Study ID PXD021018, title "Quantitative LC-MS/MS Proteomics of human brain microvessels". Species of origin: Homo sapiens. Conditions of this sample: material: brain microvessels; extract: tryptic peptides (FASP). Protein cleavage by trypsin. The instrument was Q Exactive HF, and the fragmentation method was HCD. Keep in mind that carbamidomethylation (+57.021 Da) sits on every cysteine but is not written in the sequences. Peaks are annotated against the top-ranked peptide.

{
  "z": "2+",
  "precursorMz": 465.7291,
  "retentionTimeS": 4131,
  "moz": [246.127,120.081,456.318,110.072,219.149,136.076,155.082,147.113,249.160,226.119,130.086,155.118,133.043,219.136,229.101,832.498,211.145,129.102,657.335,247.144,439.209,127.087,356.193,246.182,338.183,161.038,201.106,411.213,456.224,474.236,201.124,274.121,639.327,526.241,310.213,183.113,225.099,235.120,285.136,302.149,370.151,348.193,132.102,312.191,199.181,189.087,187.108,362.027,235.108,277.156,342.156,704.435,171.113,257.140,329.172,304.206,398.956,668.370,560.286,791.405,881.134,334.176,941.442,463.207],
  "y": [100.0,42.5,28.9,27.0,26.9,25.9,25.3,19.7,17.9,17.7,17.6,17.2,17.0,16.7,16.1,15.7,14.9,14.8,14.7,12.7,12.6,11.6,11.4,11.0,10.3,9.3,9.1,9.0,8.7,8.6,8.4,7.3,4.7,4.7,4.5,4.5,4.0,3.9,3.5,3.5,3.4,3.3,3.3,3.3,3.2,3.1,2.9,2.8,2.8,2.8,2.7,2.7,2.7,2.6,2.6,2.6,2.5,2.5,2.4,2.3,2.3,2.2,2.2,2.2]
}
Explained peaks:
132.10: y1 +L
219.14: y2 +S
356.19: y3 +H
560.29: y5 +GF
657.34: y6 +P
329.17: y6^2+
274.12: b2 +CL
201.12: y2-H2O
338.18: y3-H2O
639.33: y6-H2O
133.04: a1
246.13: a2
302.15: int(PGF)
342.16: int(GFH)
439.21: int(PGFH)
526.24: int(PGFHS)
110.07: H immonium
120.08: F immonium
Proposed sequence: CLPGFHSL [likely]
Observed mass: 929.444 Da